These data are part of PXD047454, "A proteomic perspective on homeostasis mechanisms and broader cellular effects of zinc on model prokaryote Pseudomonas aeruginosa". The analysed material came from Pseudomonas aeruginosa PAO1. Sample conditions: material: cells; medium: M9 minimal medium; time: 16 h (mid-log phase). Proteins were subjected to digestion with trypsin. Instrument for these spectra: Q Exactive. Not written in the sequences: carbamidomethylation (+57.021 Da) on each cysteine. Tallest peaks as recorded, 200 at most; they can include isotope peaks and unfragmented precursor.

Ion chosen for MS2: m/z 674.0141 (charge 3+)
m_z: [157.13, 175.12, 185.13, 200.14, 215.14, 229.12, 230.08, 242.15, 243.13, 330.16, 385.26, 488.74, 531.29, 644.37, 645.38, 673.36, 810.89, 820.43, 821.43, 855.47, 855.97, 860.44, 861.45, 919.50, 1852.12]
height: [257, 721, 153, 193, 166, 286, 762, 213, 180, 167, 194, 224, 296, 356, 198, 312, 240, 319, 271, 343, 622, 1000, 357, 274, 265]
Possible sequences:
1) YM[Oxidation]GLRPNQAITDIQLDR: 90%
Monoisotopic mass: 2019.0208 Da
Precursor mass error: -0.1 ppm
Bond coverage: 6 of 16
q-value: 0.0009
Neutral mass: 2019.020 Da
Fragment ions:
- 175.12: y_1
- 531.29: y_4
- 644.37: y_5
- 860.44: y_7
- 855.47: y_15²⁺
- 488.74: b_8²⁺
- 157.13: internal AI-CO
- 185.13: internal AI
- 215.14: internal IT
- 229.12: internal DI
- 242.15: internal IQ
- 330.16: internal ITD
- 645.38: y_5 iso1
- 855.97: y_15²⁺ iso1
- 861.45: y_7 iso1